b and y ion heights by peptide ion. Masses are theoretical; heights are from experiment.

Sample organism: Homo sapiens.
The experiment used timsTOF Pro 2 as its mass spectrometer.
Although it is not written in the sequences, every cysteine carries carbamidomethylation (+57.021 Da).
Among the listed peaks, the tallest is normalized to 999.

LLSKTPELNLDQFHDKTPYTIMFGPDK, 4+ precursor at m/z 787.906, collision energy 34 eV
227.175	311	b(2)
314.207	369	b(3)
347.665	483	y(6)++
359.193	471	y(3)
416.214	348	y(4)
441.768	385	b(8)++
442.302	495	b(4)
454.731	602	y(8)++
498.790	495	b(9)++
543.350	483	b(5)
563.282	782	y(5)
584.789	843	y(10)++
612.845	217	b(11)++
635.313	483	y(11)++
676.875	307	b(12)++
694.323	454	y(6)
769.445	459	b(7)
807.407	561	y(7)
825.403	999	y(14)++
876.452	495	b(15)++
882.529	209	b(8)
898.937	401	y(15)++
908.455	528	y(8)
940.499	364	b(16)++
962.967	418	y(16)++
991.023	336	b(17)++
996.572	287	b(9)
1020.480	610	y(17)++
1071.518	307	y(9)
1077.022	225	y(18)++
1109.656	311	b(10)
1121.081	279	b(19)++
1134.044	503	y(19)++
1168.571	340	y(10)
1171.605	82	b(20)++
1224.683	266	b(11)
1303.633	291	y(22)++
1352.742	164	b(12)
1397.713	188	y(12)

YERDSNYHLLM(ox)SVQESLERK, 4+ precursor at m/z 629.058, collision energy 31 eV
273.174	627	y(4)++
432.257	999	y(3)
445.241	722	y(7)++
533.223	333	b(8)++
545.341	597	y(4)
589.765	519	b(9)++
632.373	467	y(5)
646.307	350	b(10)++
668.350	497	y(11)++
719.825	800	b(11)++
724.893	623	y(12)++
761.415	584	y(6)
763.341	303	b(12)++
765.316	268	b(6)
793.422	151	y(13)++
812.875	380	b(13)++
889.474	545	y(7)
928.380	394	b(7)
984.941	402	b(16)++
988.542	251	y(8)
1033.005	376	y(17)++
1075.574	337	y(9)
1175.576	480	y(19)++

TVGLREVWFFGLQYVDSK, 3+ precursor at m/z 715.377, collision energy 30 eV
234.145	749	y(2)
349.172	898	y(3)
370.185	884	y(6)++
378.224	776	b(7)++
455.237	884	y(8)++
528.772	932	y(9)++
544.798	742	b(9)++
602.306	972	y(10)++
611.304	405	y(5)
618.332	567	b(10)++
646.843	844	b(11)++
656.373	716	b(6)
739.362	999	y(6)
744.880	675	y(12)++
755.441	851	b(7)
767.414	574	b(13)++
848.946	560	b(14)++
852.446	851	y(7)
909.468	709	y(8)
941.520	722	b(8)
972.504	716	y(16)++
1056.536	324	y(9)
1088.589	486	b(9)
1203.604	601	y(10)
1235.657	385	b(10)
1292.679	236	b(11)
1389.684	310	y(11)

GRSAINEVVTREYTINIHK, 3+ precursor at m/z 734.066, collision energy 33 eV
284.172	289	y(2)
397.256	447	y(3)
511.299	440	y(4)
514.280	868	b(10)++
587.322	802	y(9)++
592.331	427	b(11)++
728.369	460	b(7)
738.384	565	b(13)++
845.450	644	b(15)++
888.494	999	y(7)
902.471	743	b(16)++
914.999	519	y(15)++
926.505	526	b(9)
959.013	611	b(17)++
1027.542	993	b(18)++
1027.553	743	b(10)

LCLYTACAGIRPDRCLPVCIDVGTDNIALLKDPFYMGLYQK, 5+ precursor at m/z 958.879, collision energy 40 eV
274.122	999	b(2)
275.171	319	y(2)
387.206	504	b(3)
550.269	407	b(4)
608.340	248	y(5)
631.300	403	y(10)++
651.317	281	b(5)
695.347	319	y(11)++
843.950	361	y(14)++
902.444	374	y(7)
1059.026	458	b(18)++
1065.551	432	y(18)++
1094.061	319	y(19)++
1139.042	881	b(19)++
1143.596	231	y(20)++
1146.565	210	y(9)
1195.584	84	b(20)++
1257.651	365	y(22)++
1261.592	97	y(10)
1279.629	277	b(11)
1337.666	168	y(23)++
1496.201	201	b(26)++

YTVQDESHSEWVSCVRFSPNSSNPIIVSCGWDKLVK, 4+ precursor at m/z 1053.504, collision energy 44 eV
265.118	765	b(2)
487.360	709	y(4)
492.245	556	b(4)
607.272	902	b(5)
736.315	677	b(6)
757.924	983	y(13)++
823.347	274	b(7)
845.488	459	y(7)
958.999	193	y(17)++
1005.519	822	y(8)
1007.525	765	y(18)++
1055.968	491	b(17)++
1092.551	548	y(9)
1099.484	999	b(18)++
1191.619	701	y(10)
1292.064	975	b(22)++
1304.703	741	y(11)
1349.085	596	b(23)++
1454.154	395	b(25)++
1461.628	89	b(12)
1514.840	282	y(13)